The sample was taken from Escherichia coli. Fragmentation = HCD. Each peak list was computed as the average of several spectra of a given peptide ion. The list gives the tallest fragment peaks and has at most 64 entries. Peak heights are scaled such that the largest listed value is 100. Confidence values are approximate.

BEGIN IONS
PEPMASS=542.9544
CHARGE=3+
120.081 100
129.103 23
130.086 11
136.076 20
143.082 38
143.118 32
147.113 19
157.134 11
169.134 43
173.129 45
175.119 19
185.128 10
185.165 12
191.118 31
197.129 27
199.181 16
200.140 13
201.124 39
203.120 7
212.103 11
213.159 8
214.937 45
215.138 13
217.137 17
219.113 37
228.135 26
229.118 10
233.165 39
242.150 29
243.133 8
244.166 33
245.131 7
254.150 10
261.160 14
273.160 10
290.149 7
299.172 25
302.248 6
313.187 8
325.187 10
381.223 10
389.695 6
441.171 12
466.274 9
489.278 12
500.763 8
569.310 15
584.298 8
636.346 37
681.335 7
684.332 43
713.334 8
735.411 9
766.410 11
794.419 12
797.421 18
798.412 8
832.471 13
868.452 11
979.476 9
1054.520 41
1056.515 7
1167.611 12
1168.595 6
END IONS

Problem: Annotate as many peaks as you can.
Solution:
- 120.081: immonium F
- 129.103: y1-H2O
- 130.086: y1-NH3
- 143.082: b2
- 147.113: y1
- 191.118: y3++
- 242.150: b3
- 244.166: y2
- 313.187: b4
- 381.223: y3
- 441.171: internal DSTH
- 569.310: y5
- 584.298: y11++
- 684.332: y6
- 797.421: y7
- 798.412: y7 isotope
- 868.452: y8
- 979.476: y9-H2O
- 1054.520: y10
- 1167.611: y11
- 1168.595: y11 isotope

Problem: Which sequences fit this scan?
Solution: AAVAFLGT[+27.9949]AIDSTHPK
Match confidence: 0.99
Other contenders: none in contention

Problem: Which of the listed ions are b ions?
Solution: b2, b3 and b4.

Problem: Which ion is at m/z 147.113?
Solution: m/z 147.113 is y1: the last residue (K), charge 1+.